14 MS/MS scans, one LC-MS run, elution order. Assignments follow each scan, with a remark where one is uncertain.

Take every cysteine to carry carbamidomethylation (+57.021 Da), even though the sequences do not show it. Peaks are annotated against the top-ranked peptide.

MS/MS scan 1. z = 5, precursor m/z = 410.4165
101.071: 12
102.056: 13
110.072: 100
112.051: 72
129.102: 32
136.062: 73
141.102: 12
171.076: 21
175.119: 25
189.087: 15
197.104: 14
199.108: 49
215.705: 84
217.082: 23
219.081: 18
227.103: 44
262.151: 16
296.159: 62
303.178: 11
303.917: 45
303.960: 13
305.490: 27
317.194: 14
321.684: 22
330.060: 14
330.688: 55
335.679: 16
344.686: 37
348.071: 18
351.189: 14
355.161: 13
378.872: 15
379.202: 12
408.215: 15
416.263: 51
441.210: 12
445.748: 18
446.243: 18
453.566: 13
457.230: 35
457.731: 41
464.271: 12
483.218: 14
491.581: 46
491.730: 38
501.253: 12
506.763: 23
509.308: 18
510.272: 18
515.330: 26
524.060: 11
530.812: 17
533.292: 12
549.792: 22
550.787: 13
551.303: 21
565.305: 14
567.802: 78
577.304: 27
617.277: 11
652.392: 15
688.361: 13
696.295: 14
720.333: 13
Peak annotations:
m/z 175.119: y1 +R
m/z 303.178: y2 +Q
m/z 416.263: y3 +I
m/z 515.330: y4 +V
m/z 652.392: y5 +H
m/z 567.802: y9++
m/z 378.872: y9+++
m/z 351.189: b3 +GRH
m/z 464.271: b4 +L
m/z 551.303: b5 +S
m/z 688.361: b6 +H
m/z 344.686: b6++
m/z 457.731: b8++ +PE
m/z 305.490: b8+++
m/z 446.243: y7-NH3++
m/z 510.272: y8-H2O++
m/z 197.104: b2-NH3
m/z 533.292: b5-H2O
m/z 335.679: b6-H2O++
m/z 355.161: int. PEQ
m/z 483.218: int. PEQQ
m/z 101.071: immonium Q
m/z 102.056: immonium E
m/z 110.072: immonium H
Top candidate: GRHLSHPEPEQQHVIQR (confidence 99%)
Calculated monoisotopic mass: 2047.0460 Da; Backbone bonds with an ion: 10 of 16; Observed mass: 2047.046 Da

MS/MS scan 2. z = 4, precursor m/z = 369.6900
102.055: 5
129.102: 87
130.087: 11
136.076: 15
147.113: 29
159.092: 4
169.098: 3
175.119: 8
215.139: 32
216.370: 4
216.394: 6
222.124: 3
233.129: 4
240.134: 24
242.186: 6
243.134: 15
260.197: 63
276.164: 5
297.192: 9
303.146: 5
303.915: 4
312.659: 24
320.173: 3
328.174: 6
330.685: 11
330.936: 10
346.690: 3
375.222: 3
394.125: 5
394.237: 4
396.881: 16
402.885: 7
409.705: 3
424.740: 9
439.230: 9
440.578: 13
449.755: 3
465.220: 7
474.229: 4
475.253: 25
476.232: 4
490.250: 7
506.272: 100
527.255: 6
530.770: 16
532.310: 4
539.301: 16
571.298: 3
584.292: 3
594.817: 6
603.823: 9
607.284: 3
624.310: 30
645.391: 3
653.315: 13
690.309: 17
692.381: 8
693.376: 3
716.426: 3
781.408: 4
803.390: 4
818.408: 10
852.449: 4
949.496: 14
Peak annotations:
m/z 175.119: y1 +R
m/z 474.229: y8++
m/z 530.770: y9++ +I
m/z 215.139: b2 +TL
m/z 465.220: y8-H2O++
Top candidate: TLGGSIAPMDVCVR (confidence 90%)
Calculated monoisotopic mass: 1474.7272 Da; Backbone bonds with an ion: 4 of 13; Observed mass: 1474.731 Da

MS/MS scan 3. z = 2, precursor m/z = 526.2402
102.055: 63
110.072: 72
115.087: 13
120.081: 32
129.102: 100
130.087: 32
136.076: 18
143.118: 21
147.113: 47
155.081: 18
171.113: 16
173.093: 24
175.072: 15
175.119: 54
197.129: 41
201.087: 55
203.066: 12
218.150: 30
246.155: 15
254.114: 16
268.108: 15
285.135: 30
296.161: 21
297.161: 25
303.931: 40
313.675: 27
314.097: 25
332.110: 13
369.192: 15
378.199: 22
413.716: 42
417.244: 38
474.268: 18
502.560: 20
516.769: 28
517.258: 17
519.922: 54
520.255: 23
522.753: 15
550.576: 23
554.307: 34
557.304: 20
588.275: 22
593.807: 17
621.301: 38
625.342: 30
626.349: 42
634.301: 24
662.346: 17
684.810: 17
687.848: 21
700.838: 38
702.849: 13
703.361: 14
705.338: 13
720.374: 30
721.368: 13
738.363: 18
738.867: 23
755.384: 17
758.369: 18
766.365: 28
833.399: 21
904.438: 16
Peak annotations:
m/z 175.119: y1 +R
m/z 246.155: y2 +A
m/z 474.268: y4 +EV
m/z 621.301: y5 +M(+15.99)
m/z 720.374: y6 +V
m/z 203.066: b2 +DS
m/z 332.110: b3 +E
m/z 557.304: y5-CH4SO
m/z 314.097: b3-H2O
m/z 175.072: a2
m/z 102.055: immonium E
Top candidate: DSEVM(+15.99)EVAR (confidence 90%)
Calculated monoisotopic mass: 1050.4652 Da; Backbone bonds with an ion: 6 of 8; Observed mass: 1050.466 Da

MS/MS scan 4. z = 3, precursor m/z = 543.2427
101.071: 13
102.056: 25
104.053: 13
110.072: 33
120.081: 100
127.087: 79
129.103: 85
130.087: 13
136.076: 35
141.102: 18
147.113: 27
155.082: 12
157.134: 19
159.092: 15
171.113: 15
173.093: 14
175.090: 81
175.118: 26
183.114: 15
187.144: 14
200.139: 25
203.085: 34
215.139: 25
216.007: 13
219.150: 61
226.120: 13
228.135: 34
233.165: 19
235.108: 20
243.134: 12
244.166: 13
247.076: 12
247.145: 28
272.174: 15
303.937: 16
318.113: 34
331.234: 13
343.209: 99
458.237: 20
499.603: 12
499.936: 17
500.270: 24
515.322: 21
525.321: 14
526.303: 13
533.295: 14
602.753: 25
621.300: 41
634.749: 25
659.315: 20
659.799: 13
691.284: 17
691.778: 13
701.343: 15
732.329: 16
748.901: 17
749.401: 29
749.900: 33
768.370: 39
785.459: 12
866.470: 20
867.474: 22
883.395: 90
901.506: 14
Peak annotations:
m/z 147.113: y1 +K
m/z 244.166: y2 +P
m/z 634.749: y10++
m/z 247.145: b2 +VF
m/z 129.103: y1-H2O
m/z 130.087: y1-NH3
m/z 602.753: y10-CH4SO++
m/z 219.150: a2
m/z 104.053: immonium M
m/z 110.072: immonium H
m/z 120.081: immonium F
Top candidate: VFITDDFHDM(+15.99)M(+15.99)PK (confidence 90%)
Calculated monoisotopic mass: 1626.7058 Da; Backbone bonds with an ion: 4 of 12; Observed mass: 1626.706 Da

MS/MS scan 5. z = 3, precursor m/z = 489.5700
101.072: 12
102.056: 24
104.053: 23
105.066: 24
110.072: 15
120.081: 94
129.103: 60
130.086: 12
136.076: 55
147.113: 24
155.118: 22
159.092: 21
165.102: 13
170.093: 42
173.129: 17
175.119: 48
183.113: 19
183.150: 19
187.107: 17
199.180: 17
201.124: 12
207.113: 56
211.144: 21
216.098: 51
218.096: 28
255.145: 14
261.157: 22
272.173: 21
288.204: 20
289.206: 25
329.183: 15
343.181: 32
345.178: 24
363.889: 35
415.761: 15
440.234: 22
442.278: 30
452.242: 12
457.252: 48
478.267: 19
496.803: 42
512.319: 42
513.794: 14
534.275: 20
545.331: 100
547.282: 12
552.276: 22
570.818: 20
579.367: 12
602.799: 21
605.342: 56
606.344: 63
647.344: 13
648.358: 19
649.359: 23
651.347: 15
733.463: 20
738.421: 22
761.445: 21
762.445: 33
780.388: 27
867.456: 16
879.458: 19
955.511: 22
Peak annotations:
m/z 147.113: y1 +K
m/z 261.157: y2 +N
m/z 651.347: y5 +DFK
m/z 780.388: y6 +E
m/z 879.458: y7 +V
m/z 440.234: y7++
m/z 547.282: y9++ +DV
m/z 129.103: y1-H2O
m/z 130.086: y1-NH3
m/z 602.799: y10-NH3++
m/z 218.096: a2
m/z 101.072: immonium Q
m/z 102.056: immonium E
m/z 104.053: immonium M
m/z 120.081: immonium F
Top candidate: NMQDVVEDFKNK (confidence 99%)
Calculated monoisotopic mass: 1465.6871 Da; Backbone bonds with an ion: 6 of 11; Observed mass: 1465.688 Da

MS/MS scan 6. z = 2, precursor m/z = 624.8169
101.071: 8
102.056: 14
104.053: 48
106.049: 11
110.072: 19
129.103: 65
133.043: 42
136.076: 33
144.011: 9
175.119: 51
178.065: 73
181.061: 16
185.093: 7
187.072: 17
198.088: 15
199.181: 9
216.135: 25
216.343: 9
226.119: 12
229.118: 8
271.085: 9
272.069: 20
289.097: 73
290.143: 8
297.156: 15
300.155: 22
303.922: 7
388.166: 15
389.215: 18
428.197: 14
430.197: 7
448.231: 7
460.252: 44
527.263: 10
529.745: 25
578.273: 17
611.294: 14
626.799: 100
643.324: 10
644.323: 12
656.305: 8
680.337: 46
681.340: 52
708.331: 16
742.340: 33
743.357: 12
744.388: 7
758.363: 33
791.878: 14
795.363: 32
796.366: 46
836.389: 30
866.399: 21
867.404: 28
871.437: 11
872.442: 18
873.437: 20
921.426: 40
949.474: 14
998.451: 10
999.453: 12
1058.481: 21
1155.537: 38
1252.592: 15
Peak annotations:
m/z 175.119: y1 +R
m/z 708.331: y5
m/z 836.389: y6 +Q
m/z 949.474: y7 +I
m/z 187.072: b2 +DA
m/z 300.155: b3 +L
m/z 101.071: immonium Q
m/z 102.056: immonium E
Top candidate: DALIQFQEER (confidence 90%)
Calculated monoisotopic mass: 1247.6146 Da; Backbone bonds with an ion: 5 of 9; Observed mass: 1247.619 Da
Likely also present: SKPGAAMVEMADGYAVDR (3+), giving b2 216.135, y2 290.143, y3 389.215, y4 460.252, b7 643.324, y6 680.337, y7 795.363, y8 866.399, b9 871.437

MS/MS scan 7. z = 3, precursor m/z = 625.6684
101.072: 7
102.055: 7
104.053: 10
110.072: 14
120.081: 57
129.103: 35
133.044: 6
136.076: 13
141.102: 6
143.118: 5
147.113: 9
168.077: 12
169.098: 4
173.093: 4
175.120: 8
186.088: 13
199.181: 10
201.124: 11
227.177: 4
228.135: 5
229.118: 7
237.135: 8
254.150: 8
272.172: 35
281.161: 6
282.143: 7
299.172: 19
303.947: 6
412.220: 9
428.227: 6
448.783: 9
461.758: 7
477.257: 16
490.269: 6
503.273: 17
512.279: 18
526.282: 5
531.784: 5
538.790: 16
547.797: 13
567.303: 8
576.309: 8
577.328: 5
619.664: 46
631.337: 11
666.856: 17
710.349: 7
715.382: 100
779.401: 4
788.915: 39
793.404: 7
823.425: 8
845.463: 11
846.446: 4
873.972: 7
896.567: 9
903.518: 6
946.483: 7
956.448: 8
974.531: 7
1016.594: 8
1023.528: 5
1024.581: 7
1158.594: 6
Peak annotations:
m/z 175.120: y1 +R
m/z 272.172: y2 +P
m/z 631.337: y10++
m/z 666.856: y11++ +A
m/z 715.382: y12++ +P
m/z 788.915: y13++ +F
m/z 526.282: y13+++
m/z 845.463: y14++ +I
m/z 873.972: y15++ +G
m/z 186.088: b2 +QG
m/z 299.172: b3 +I
m/z 168.077: b2-H2O
m/z 281.161: b3-H2O
m/z 282.143: b3-NH3
m/z 428.227: b4-H2O
m/z 793.404: b14-H2O++
m/z 101.072: a1
m/z 619.664: p-H2O+++
m/z 141.102: int. PA-CO
m/z 169.098: int. PA
m/z 228.135: int. VQ
m/z 102.055: immonium E
m/z 120.081: immonium F
m/z 136.076: immonium Y
Top candidate: QGIFPASYVQINREPR (confidence 99%)
Calculated monoisotopic mass: 1873.9799 Da; Backbone bonds with an ion: 8 of 15; Observed mass: 1873.983 Da

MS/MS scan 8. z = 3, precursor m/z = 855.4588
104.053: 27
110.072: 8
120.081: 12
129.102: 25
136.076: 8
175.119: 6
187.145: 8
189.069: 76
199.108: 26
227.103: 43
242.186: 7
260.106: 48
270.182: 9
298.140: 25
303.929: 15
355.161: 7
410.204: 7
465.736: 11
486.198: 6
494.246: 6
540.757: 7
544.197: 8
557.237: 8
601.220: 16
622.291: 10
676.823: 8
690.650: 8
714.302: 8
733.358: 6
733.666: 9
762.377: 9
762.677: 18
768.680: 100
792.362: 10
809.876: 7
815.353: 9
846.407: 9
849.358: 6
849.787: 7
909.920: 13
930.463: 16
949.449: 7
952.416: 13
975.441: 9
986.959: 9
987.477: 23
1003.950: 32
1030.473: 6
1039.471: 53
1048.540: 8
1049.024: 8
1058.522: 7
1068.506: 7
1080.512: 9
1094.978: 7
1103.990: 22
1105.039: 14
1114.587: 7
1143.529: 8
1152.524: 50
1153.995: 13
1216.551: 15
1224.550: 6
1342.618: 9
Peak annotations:
m/z 175.119: y1 +R
m/z 1048.540: y18++
m/z 849.787: p-NH3+++
m/z 104.053: immonium M
m/z 110.072: immonium H
Top candidate: INKIENISNLHQLQMLELGSNR (confidence 60%)
Observed mass: 2563.355 Da
Likely also present: MGAPEAGMAEYLFDKHTLGHGDES (3+), giving b2 189.069, b3 260.106, y5 544.197, b6 557.237, y6 601.220, y7 714.302, y8 815.353, y9 952.416, y10 1080.512

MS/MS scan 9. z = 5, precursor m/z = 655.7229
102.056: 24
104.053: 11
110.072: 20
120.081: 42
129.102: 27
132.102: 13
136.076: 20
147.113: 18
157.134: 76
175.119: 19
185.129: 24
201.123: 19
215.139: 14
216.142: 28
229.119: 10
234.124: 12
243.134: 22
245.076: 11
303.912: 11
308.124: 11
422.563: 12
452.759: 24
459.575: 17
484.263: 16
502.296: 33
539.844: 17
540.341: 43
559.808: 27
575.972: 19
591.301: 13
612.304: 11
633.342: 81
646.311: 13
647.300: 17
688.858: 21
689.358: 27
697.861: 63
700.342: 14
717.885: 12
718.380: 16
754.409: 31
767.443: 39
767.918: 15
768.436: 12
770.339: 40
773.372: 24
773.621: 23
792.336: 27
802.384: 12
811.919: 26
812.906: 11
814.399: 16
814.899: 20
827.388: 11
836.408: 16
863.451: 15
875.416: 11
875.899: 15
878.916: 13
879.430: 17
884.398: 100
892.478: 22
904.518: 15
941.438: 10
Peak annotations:
m/z 175.119: y1 +R
m/z 484.263: y4 +AHT
m/z 767.443: y7 +LGI
m/z 904.518: y8 +H
m/z 452.759: y8++
m/z 502.296: y9++ +V
m/z 559.808: y10++ +D
m/z 633.342: y11++ +F
m/z 422.563: y11+++
m/z 697.861: y12++ +E
m/z 754.409: y13++ +I
m/z 811.919: y14++ +D
m/z 185.129: b2 +AL
m/z 647.300: b11++
m/z 770.339: b13++ +MD
m/z 884.398: b15++ +LD
m/z 234.124: y4-NH3++
m/z 688.858: y12-H2O++
m/z 689.358: y12-NH3++
m/z 157.134: a2
m/z 201.123: int. LD-CO
m/z 215.139: int. IE-CO
m/z 229.119: int. LD
m/z 243.134: int. IE
m/z 245.076: int. DE
m/z 102.056: immonium E
m/z 104.053: immonium M
m/z 110.072: immonium H
m/z 120.081: immonium F
Top candidate: ALDEEVHKQQDMDLDIEFDVHLGIAHTR (confidence 90%)
Calculated monoisotopic mass: 3273.5724 Da; Backbone bonds with an ion: 13 of 27; Observed mass: 3273.578 Da

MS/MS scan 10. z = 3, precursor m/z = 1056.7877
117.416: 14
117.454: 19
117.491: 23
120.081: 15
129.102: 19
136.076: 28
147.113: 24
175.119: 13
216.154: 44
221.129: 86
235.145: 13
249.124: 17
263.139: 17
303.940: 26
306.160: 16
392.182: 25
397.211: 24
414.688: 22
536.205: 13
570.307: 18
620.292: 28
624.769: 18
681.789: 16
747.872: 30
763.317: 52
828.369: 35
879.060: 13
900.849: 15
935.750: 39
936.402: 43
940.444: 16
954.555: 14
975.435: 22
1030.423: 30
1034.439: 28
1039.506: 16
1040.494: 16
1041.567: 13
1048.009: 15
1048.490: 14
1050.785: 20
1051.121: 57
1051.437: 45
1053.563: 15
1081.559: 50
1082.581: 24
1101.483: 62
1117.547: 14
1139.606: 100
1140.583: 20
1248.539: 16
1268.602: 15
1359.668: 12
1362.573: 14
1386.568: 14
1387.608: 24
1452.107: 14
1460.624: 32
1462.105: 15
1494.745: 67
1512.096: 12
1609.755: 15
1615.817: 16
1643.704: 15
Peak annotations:
m/z 147.113: y1 +K
m/z 397.211: y3 +SY
m/z 828.369: y6 +CRD
m/z 414.688: y6++
m/z 1030.423: y8 +SD
m/z 1248.539: y10 +FA
m/z 624.769: y10++
m/z 1362.573: y11 +N
m/z 681.789: y11++
m/z 763.317: y12++ +Y
m/z 900.849: y14++ +CD
m/z 1460.624: y24++
m/z 249.124: b2 +TF
m/z 536.205: b5 +DGD
m/z 1101.483: b9
m/z 1643.704: b14
m/z 1034.439: b17++ +YNF
m/z 1386.568: b23++
m/z 129.102: y1-H2O
m/z 1452.107: y24-NH3++
m/z 221.129: a2
m/z 1050.785: p-H2O+++
m/z 1051.121: p-NH3+++
m/z 235.145: int. VY-CO
m/z 263.139: int. VY
m/z 120.081: immonium F
m/z 136.076: immonium Y
Top candidate: TFDGDVYRFPGLCDYNFASDCRDSYK (confidence 90%)
Calculated monoisotopic mass: 3167.3389 Da; Backbone bonds with an ion: 12 of 25; Observed mass: 3167.341 Da

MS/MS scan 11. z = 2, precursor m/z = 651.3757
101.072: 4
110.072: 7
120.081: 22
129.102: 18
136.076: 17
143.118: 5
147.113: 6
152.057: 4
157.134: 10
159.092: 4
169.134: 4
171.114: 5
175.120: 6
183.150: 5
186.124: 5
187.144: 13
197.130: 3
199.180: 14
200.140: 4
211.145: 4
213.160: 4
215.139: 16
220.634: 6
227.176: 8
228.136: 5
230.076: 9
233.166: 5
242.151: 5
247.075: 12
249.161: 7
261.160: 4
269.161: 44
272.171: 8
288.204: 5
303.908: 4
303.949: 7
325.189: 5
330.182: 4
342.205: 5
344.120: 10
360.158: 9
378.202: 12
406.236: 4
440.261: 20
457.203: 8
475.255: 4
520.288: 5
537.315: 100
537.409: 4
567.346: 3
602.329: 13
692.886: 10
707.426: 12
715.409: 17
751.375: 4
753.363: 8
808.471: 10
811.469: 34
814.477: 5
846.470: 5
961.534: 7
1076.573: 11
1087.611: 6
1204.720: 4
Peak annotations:
m/z 175.120: y1 +R
m/z 272.171: y2 +P
m/z 811.469: y7
m/z 406.236: y7++
m/z 1087.611: y9 +YI
m/z 215.139: b2 +TL
m/z 378.202: b3 +Y
m/z 197.130: b2-H2O
m/z 187.144: a2
m/z 136.076: immonium Y
Top candidate: TLYIPILSEPR (confidence 99%)
Calculated monoisotopic mass: 1300.7391 Da; Backbone bonds with an ion: 5 of 10; Observed mass: 1300.737 Da

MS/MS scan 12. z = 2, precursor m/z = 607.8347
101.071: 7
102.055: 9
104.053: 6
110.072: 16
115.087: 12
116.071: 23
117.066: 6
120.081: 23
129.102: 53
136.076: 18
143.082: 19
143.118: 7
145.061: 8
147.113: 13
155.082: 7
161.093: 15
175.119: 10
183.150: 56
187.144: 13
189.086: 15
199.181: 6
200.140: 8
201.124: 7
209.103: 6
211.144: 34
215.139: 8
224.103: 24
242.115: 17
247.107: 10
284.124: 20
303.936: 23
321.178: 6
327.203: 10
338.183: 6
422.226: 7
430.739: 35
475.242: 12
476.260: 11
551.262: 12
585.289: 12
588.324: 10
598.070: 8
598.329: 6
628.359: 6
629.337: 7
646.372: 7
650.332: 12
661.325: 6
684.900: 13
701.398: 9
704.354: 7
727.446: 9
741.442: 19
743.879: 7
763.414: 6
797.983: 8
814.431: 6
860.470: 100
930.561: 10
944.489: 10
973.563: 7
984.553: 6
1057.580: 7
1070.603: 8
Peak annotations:
m/z 147.113: y1 +K
m/z 551.262: y4 +SWM
m/z 650.332: y5 +V
m/z 763.414: y6 +L
m/z 860.470: y7 +P
m/z 430.739: y7++
m/z 973.563: y8 +L
m/z 1070.603: y9 +P
m/z 145.061: b2 +GS
m/z 242.115: b3 +P
m/z 129.102: y1-H2O
m/z 422.226: y7-NH3++
m/z 224.103: b3-H2O
m/z 117.066: a2
m/z 104.053: immonium M
Top candidate: GSPLPLVSWMK (confidence 99%)
Calculated monoisotopic mass: 1213.6529 Da; Backbone bonds with an ion: 7 of 10; Observed mass: 1213.655 Da

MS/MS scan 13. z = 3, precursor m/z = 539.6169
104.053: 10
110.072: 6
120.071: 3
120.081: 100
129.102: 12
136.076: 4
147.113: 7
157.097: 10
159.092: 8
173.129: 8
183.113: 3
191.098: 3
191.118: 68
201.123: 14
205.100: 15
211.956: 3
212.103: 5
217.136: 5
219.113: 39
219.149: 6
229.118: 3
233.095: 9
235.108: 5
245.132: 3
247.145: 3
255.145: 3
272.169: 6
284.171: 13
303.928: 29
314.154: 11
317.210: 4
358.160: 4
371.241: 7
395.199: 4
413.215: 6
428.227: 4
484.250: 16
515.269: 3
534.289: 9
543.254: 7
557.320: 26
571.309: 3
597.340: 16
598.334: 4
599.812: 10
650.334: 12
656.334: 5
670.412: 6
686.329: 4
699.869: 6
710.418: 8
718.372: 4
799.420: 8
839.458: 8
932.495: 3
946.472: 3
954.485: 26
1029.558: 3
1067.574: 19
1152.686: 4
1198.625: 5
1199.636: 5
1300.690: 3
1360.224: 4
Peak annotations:
m/z 147.113: y1 +K
m/z 284.171: y2 +H
m/z 413.215: y3 +E
m/z 484.250: y4 +A
m/z 597.340: y5 +L
m/z 710.418: y6 +L
m/z 839.458: y7 +E
m/z 954.485: y8 +D
m/z 1067.574: y9 +L
m/z 534.289: y9++
m/z 1198.625: y10 +M
m/z 599.812: y10++
m/z 650.334: y11++ +T
m/z 699.869: y12++ +V
m/z 219.113: b2 +AF
m/z 129.102: y1-H2O
m/z 395.199: y3-H2O
m/z 191.118: a2
m/z 173.129: int. VT-CO
m/z 183.113: int. VT-H2O
m/z 201.123: int. VT
m/z 205.100: int. TM-CO
m/z 217.136: int. ML-CO
m/z 219.149: int. FV-CO
m/z 229.118: int. LD
m/z 233.095: int. TM
m/z 245.132: int. ML
m/z 247.145: int. FV
m/z 358.160: int. LDE
m/z 104.053: immonium M
m/z 110.072: immonium H
m/z 120.081: immonium F
m/z 1199.636: y10 isotope
Top candidate: AFVTMLDELLAEHK (confidence 99%)
Calculated monoisotopic mass: 1615.8280 Da; Backbone bonds with an ion: 12 of 13; Observed mass: 1615.829 Da

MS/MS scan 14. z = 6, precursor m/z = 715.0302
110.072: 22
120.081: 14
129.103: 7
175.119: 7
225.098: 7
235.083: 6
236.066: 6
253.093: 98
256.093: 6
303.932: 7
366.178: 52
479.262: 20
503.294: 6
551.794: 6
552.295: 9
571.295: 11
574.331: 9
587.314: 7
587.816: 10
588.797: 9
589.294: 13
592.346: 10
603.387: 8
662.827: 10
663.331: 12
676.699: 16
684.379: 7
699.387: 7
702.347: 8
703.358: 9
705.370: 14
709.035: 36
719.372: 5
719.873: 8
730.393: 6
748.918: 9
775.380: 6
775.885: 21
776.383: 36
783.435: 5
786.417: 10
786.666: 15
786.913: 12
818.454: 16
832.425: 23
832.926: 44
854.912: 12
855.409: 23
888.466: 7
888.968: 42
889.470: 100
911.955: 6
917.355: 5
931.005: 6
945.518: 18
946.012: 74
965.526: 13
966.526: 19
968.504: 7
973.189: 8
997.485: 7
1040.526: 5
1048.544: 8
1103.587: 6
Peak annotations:
m/z 175.119: y1 +R
m/z 571.295: y5
m/z 684.379: y6 +L
m/z 931.005: y17++
m/z 256.093: b3-H2O
m/z 110.072: immonium H
Top candidate: DTGISCDPALLPEPNHVMLNHLYALSIKDGVMVLSATHR (confidence 60%)
Observed mass: 4284.138 Da
Likely also present: DHILLFNDAHFLMASLGAR (3+), giving b2 253.093, b3 366.178, b4 479.262, y5 503.294, y6 574.331, b5 592.346, y7 705.370, y8 818.454, y9 965.526

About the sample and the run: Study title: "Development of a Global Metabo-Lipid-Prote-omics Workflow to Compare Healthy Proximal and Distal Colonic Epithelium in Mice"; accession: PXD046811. The origin of the sample is Mus musculus. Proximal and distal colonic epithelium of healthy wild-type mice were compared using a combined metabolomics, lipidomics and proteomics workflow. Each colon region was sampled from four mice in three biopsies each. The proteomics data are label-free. Sample conditions: genotype: wild type; health: healthy. Proteins were subjected to digestion with trypsin. The measurements used Q Exactive HF-X as the mass spectrometer and HCD for fragmentation.